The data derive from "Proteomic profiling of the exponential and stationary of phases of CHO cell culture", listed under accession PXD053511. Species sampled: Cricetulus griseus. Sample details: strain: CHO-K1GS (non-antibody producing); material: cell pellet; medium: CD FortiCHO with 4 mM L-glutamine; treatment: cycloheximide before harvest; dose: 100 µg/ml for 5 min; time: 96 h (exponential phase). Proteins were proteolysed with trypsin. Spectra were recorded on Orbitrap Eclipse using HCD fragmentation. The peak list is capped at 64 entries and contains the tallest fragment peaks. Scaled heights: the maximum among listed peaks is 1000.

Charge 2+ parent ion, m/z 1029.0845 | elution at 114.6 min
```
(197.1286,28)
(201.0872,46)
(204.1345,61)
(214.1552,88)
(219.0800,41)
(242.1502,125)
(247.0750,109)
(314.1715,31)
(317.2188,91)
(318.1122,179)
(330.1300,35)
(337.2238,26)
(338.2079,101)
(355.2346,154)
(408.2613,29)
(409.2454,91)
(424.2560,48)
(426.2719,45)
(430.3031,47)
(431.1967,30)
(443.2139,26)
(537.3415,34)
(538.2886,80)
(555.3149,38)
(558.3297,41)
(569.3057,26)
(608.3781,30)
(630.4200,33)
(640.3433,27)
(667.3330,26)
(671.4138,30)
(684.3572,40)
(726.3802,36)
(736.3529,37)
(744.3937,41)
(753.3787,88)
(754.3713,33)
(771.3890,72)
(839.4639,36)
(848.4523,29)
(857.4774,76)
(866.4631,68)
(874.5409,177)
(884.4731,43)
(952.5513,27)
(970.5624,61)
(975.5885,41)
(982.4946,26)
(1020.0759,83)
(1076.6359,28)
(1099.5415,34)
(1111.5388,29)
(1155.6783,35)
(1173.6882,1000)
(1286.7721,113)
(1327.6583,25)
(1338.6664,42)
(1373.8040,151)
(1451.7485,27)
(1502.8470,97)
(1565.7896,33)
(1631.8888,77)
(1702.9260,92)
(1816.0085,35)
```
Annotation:
204.1345: y2 +GK
317.2188: y3 +L
430.3031: y4 +I
630.4200: y6 +SL
874.5409: y8 +PF
975.5885: y9 +T
1076.6359: y10 +T
1173.6882: y11 +P
1286.7721: y12 +L
1373.8040: y13 +S
1502.8470: y14 +E
1631.8888: y15 +E
1702.9260: y16 +A
1816.0085: y17 +L
242.1502: b2 +QL
355.2346: b3 +L
426.2719: b4 +A
555.3149: b5 +E
684.3572: b6 +E
771.3890: b7 +S
884.4731: b8 +L
1155.6783: y11-H2O
337.2238: b3-H2O
338.2079: b3-NH3
408.2613: b4-H2O
409.2454: b4-NH3
538.2886: b5-NH3
667.3330: b6-NH3
753.3787: b7-H2O
866.4631: b8-H2O
214.1552: a2
1020.0759: precursor-H2O^2
201.0872: int. AE
314.1715: int. LAE
330.1300: int. AEE
443.2139: int. LAEE
558.3297: int. PFSLI
671.4138: int. PFSLIL
Plausible peptides:
1) QLLAEESLPTTPFSLILGK (99%)
Modifications: none
Theoretical neutral mass: 2056.1456 Da
Explained intensity: 75%
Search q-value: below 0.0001
Observed mass: 2056.154 Da
Order not fixed by the main ion series: Q1-L2, P12-F13, S14-L15, G18-K19